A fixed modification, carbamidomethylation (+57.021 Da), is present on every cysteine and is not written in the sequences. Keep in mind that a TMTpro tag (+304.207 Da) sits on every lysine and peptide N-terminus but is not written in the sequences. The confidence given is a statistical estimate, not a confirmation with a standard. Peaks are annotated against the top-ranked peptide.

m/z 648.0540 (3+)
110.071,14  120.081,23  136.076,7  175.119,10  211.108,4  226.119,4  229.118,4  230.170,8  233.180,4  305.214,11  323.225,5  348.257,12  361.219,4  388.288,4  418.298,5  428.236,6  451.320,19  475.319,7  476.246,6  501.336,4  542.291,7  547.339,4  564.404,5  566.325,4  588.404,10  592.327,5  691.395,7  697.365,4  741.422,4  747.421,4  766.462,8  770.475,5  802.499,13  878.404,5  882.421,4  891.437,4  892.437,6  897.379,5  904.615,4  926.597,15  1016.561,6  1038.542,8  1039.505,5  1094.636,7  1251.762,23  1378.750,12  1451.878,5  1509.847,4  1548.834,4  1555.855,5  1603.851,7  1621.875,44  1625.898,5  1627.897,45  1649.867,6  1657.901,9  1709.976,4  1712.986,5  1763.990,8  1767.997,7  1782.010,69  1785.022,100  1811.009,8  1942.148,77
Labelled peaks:
305.214  whole tag
451.320  y1
564.404  y2
592.327  b3
691.395  b4
904.615  y5
1038.542  b7
1251.762  y8
1378.750  b10
1451.878  y10
1942.148  precursor
Top hit: GETVPLDVLQIK, carrying a sodium ion in place of a proton (+21.982 Da) at an undetermined site
Assignment confidence: 40%
Measured neutral mass: 1941.140 Da

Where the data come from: Taxon: Rattus norvegicus. The sample: material: hippocampus; time: aged (70 weeks old at start); tmt mix: ethanol gavage and water gavage rats; fraction: 17. Proteolysis was carried out with trypsin. The measurements were made on Q Exactive HF.